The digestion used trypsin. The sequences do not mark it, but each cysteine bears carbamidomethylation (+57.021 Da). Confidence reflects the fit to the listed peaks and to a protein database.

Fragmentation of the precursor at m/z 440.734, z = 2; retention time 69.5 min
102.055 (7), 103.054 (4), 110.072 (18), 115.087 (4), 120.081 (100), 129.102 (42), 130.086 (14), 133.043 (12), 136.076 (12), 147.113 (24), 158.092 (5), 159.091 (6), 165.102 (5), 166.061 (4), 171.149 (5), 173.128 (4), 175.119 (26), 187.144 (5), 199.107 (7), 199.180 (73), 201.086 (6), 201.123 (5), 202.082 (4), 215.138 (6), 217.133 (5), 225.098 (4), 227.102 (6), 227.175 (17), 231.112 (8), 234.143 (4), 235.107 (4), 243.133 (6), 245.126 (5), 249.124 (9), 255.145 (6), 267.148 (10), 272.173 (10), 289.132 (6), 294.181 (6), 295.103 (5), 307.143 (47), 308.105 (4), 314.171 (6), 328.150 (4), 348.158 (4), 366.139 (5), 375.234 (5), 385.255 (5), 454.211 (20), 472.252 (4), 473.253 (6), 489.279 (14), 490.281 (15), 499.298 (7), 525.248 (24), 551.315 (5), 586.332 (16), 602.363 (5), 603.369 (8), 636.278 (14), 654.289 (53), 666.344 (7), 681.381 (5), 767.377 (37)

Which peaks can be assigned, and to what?
* 147.113 = y1
* 307.143 = y2
* 454.211 = y3
* 525.248 = y4
* 654.289 = y5
* 767.377 = y6
* 227.175 = b2
* 129.102 = y1-H2O
* 130.086 = y1-NH3
* 289.132 = y2-H2O
* 636.278 = y5-H2O
* 199.180 = a2
* 201.086 = internal EA
* 215.138 = internal LE-CO
* 243.133 = internal LE
* 308.105 = internal FC
* 314.171 = internal LEA
* 348.158 = internal EAF
* 102.055 = imm E
* 120.081 = imm F
* 133.043 = imm C(cam)

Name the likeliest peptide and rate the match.
ILEAFCK
Confidence: near certain

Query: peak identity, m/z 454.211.
It is y3 at m/z 454.211: the last 3 residues (FCK), charge 1+.

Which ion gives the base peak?
The signal at m/z 120.081 is annotated imm F: the immonium ion of phenylalanine.